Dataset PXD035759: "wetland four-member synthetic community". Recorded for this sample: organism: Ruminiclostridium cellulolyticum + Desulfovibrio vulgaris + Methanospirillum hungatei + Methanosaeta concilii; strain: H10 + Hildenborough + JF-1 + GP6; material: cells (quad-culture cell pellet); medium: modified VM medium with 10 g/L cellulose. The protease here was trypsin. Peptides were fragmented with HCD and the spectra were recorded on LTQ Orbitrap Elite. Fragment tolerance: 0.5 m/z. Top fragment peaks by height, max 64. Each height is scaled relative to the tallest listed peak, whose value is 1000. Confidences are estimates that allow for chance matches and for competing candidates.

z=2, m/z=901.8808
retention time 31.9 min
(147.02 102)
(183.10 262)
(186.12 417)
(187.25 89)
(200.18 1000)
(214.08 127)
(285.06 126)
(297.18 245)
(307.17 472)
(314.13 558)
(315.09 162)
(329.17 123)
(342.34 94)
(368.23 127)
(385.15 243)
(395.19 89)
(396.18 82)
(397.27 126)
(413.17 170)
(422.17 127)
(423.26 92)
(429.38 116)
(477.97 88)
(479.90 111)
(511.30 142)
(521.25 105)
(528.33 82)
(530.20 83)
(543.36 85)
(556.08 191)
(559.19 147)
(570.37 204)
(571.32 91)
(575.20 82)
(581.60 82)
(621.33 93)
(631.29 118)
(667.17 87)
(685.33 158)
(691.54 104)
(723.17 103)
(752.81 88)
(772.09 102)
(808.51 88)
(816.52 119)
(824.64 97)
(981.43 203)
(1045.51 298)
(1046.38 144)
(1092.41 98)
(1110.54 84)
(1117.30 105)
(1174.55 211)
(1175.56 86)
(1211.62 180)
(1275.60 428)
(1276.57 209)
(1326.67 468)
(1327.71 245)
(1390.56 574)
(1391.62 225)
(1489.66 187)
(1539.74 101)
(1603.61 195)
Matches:
* AQNVDTENDMDM(+15.99)YLK 99%
Explained intensity: 50%
Bond coverage: 11 of 14
Source protein: Uncharacterized protein (Ccel_0254, B8I561)
Protein positions: 306-320
Precursor neutral mass: 1801.747 Da
Peptide ends: one end was not made by the enzyme
Ions assigned:
* 147.02 = y(1)
* 423.26 = y(3)
* 570.37 = y(4)
* 685.33 = y(5)
* 816.52 = y(6)
* 1045.51 = y(8)
* 1174.55 = y(9)
* 1275.60 = y(10)
* 1390.56 = y(11)
* 1489.66 = y(12)
* 1603.61 = y(13)
* 200.18 = b(2)
* 314.13 = b(3)
* 413.17 = b(4)
* 528.33 = b(5)
* 183.10 = b(2)-NH3
* 297.18 = b(3)-NH3
* 395.19 = b(4)-H2O
* 511.30 = b(5)-NH3
* 571.32 = y(4)+i
* 1046.38 = y(8)+i
* 1175.56 = y(9)+i
* 1276.57 = y(10)+i
* 1391.62 = y(11)+i